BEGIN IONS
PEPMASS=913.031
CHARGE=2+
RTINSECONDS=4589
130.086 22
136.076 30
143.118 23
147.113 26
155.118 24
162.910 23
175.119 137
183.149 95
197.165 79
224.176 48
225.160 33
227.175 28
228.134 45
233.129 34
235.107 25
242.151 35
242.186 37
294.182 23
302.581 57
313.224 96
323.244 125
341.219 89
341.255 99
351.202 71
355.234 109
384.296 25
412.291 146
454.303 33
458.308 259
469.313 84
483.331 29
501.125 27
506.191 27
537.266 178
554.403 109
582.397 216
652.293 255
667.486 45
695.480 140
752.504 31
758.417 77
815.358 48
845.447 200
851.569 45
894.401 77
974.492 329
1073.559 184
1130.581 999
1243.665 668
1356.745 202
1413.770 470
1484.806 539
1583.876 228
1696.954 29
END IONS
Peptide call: KLVAGLLGVESGQDAVLR - fair, 70%; else KLVAGLLGVESGQDAVIR - speculative, 30%
Precursor neutral mass: 1824.047 Da
Peak assignments (top candidate):
175.119: y1 +R
458.308: y4 +AVL
758.417: y7 +GQD
845.447: y8 +S
974.492: y9 +E
1073.559: y10 +V
1130.581: y11 +G
1243.665: y12 +L
1356.745: y13 +L
1413.770: y14 +G
1484.806: y15 +A
1583.876: y16 +V
1696.954: y17 +L
242.186: b2 +KL
341.255: b3 +V
412.291: b4 +A
469.313: b5 +G
582.397: b6 +L
695.480: b7 +L
752.504: b8 +G
851.569: b9 +V
224.176: b2-H2O
225.160: b2-NH3
323.244: b3-H2O
384.296: a4
554.403: a6
667.486: a7
227.175: internal LL
228.134: internal VAG
242.151: internal AGL
341.219: internal LVAG
355.234: internal AGLL

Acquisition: Taxon: Cajanus cajan. The sample: material: leaf. The proteins were cleaved with trypsin. Spectra from Q Exactive HF.